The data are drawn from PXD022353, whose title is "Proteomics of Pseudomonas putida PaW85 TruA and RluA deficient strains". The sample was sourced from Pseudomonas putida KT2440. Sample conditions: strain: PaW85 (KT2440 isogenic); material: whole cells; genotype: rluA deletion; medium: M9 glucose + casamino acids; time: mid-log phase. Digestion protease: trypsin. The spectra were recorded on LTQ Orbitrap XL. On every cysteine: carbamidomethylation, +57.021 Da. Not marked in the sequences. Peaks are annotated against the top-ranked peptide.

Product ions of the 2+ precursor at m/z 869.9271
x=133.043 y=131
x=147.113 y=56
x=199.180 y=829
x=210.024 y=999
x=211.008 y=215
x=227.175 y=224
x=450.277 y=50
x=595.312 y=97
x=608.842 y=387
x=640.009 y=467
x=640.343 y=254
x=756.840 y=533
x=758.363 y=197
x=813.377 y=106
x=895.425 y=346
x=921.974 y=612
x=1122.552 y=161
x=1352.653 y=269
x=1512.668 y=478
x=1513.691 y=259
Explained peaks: 147.113 -> y1 +K, 595.312 -> y5, 758.363 -> y6 +Y, 895.425 -> y7 +H, 1122.552 -> y9 +NI, 1352.653 -> y11 +TE, 1512.668 -> y12 +C, 756.840 -> y12^2, 813.377 -> y13^2 +I, 227.175 -> b2 +II, 199.180 -> a2, 133.043 -> immonium C(cam)
Best candidate: IICTENIHYGEYVK
Conf.: 99%
Mods: only the fixed ones
Error: +0.0 ppm
Backbone bonds with an ion: 8 of 13
Neutral mass: 1737.840 Da